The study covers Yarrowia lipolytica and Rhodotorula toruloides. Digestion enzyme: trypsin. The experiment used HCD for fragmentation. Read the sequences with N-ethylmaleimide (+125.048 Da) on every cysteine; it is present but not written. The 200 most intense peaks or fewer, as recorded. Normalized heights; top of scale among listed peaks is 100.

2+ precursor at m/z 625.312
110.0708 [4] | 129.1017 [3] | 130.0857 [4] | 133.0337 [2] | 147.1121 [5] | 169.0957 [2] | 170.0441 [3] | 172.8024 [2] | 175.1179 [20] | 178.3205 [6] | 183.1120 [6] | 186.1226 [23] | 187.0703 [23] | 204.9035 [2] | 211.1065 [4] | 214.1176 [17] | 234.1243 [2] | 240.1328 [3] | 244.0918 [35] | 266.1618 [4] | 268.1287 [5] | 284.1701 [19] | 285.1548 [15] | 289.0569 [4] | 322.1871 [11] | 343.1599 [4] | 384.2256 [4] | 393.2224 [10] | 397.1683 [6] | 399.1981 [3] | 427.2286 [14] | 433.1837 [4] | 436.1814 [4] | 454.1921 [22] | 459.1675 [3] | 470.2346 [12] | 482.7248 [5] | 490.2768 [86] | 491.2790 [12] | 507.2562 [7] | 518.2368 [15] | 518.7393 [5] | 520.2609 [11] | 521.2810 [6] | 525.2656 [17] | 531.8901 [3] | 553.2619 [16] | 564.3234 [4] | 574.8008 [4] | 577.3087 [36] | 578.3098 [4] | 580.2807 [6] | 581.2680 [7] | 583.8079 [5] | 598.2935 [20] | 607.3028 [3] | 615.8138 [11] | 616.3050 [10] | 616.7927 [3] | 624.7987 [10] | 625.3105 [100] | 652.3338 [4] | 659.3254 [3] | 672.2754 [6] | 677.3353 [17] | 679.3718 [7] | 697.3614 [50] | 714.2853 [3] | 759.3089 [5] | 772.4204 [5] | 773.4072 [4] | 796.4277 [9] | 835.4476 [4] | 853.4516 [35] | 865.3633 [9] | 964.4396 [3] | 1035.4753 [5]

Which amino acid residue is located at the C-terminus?
K, lysine.

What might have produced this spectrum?
[Gln->pyro-Glu]-QVGEGVVQADHK (very high, 99%)

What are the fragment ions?
110.0708 (immonium H); 129.1017 (y1-H2O); 130.0857 (y1-NH3); 147.1121 (y1); 183.1120 (a2); 211.1065 (b2); 240.1328 (a3); 244.0918 (GEG internal); 266.1618 (y2-H2O); 268.1287 (b3); 284.1701 (y2); 343.1599 (VGEG internal); 384.2256 (GVVQ internal); 397.1683 (b4); 399.1981 (y3); 427.2286 (y8(2+)); 436.1814 (b5-H2O); 454.1921 (b5); 470.2346 (y4); 520.2609 (y10(2+)); 525.2656 (a6); 553.2619 (b6); 580.2807 (y5-H2O); 581.2680 (y5-NH3); 598.2935 (y5); 616.3050 (precursor-H2O(2+)); 616.7927 (precursor-NH3(2+)); 625.3105 (precursor(2+)); 652.3338 (b7); 697.3614 (y6); 796.4277 (y7); 835.4476 (y8-H2O); 853.4516 (y8)

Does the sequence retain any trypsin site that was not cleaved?
Zero.

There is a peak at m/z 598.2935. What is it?
The annotation at m/z 598.2935 is y5, which stands for the last 5 residues (QADHK), charge 1+.

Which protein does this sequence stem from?
RHTO0S09e05226g1_1 (RHTO0S_09e05226g, A0A061B9F3, Rhodotorula toruloides), residues 501 to 512; it is shared, with other genes numbering 2.